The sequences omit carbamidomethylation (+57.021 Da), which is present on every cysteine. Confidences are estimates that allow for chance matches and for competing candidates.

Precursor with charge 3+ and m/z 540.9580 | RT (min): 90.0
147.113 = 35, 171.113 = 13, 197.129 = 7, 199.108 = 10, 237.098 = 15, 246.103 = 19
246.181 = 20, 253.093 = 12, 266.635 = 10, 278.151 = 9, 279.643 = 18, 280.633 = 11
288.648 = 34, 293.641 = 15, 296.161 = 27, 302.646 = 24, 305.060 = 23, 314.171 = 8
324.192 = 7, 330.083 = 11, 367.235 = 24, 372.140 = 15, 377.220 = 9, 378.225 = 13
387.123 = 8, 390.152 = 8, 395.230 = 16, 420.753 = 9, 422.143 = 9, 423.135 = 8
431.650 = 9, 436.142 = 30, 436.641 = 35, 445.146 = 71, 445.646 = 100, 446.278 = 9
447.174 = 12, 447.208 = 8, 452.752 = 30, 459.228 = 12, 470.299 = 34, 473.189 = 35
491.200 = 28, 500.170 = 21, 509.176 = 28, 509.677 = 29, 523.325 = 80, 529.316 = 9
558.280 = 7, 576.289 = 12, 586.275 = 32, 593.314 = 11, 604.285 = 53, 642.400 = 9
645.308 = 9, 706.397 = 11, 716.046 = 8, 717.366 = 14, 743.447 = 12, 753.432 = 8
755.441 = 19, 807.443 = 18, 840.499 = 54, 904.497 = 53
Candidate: HDHTLIPTIM[+15.9949]WLK
Probability correct: 0.99
Monoisotopic mass: 1619.8494 Da
Precursor mass error: +1.7 ppm
Protein: Neuronal cell adhesion molecule (Nrcam, Q810U4)
Species: Mus musculus
Measured neutral mass: 1619.852 Da
Explained peaks: y1 (147.113) | y3 (446.278) | y4 (593.314) | y5 (706.397) | y6 (807.443) | y7 (904.497) | y7++ (452.752) | b2 (253.093) | b3 (390.152) | b4 (491.200) | b4++ (246.103) | b5 (604.285) | b5++ (302.646) | b6 (717.366) | y4-CH4SO (529.316) | y4-NH3 (576.289) | y4-NH3++ (288.648) | y5-CH4SO (642.400) | y6-CH4SO (743.447) | y7-CH4SO (840.499) | y7-CH4SO++ (420.753) | b3-H2O (372.140) | b4-H2O (473.189) | b4-H2O++ (237.098) | b5-H2O (586.275) | b5-H2O++ (293.641) | internal-IM[+15.9949]W (447.208) | internal-PTIM[+15.9949] (459.228) | internal-PTIM[+15.9949]W (645.308)

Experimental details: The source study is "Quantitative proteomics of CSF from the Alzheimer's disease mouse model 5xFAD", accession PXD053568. Origin (species): Mus musculus. Recorded for this sample: material: cerebrospinal fluid. Protein cleavage by trypsin. Mass spectrometer Q Exactive HF, fragmentation HCD.